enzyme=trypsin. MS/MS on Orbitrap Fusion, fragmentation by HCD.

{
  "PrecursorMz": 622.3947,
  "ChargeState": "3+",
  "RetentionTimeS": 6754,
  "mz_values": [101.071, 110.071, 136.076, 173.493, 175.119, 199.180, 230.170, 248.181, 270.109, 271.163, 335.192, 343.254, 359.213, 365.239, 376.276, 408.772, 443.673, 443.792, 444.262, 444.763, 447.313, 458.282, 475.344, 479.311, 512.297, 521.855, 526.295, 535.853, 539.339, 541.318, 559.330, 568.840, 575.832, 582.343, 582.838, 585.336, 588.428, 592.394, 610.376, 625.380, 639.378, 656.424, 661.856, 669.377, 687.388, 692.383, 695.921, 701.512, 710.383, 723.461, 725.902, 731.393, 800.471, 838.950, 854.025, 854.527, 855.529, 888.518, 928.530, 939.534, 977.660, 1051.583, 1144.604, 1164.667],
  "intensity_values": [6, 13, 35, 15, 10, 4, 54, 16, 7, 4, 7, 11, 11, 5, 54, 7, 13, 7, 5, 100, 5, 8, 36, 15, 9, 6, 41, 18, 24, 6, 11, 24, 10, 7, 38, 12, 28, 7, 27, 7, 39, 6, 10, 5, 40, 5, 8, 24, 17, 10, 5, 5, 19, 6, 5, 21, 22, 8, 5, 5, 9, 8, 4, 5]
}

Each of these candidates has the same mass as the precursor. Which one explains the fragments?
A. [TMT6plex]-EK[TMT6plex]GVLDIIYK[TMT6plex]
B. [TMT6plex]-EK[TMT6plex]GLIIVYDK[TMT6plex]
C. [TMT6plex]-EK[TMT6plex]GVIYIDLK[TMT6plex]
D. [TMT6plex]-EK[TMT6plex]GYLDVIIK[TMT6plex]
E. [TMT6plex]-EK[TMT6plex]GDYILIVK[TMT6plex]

Candidate E. b and y ions matched: 3 for A, 3 for B, 2 for C, 6 for D and 14 for E.

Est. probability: 99%
Interpreted peaks: Imm-Y (136.076), cleaved tag (230.170), b(1) (359.213), y(1) (376.276), b(4) 2+ (444.763), y(2) (475.344), b(5) 2+ (526.295), b(6) 2+ (582.838), y(3) (588.428), b(7) 2+ (639.378), b(8) 2+ (695.921), y(4) (701.512), b(4) (888.518), y(6) (977.660), b(5) (1051.583), b(6) (1164.667)
Probable co-eluting peptide: [TMT6plex]-EVTQLQSEIAYK[TMT6plex], 3+, precursor 623.02. Ions: b(2) (458.282), y(2) (539.339), b(3) (559.330), y(3) (610.376), b(4) (687.388), y(4) (723.461), b(5) (800.471), b(6) (928.530), y(6) (939.534), b(8) (1144.604)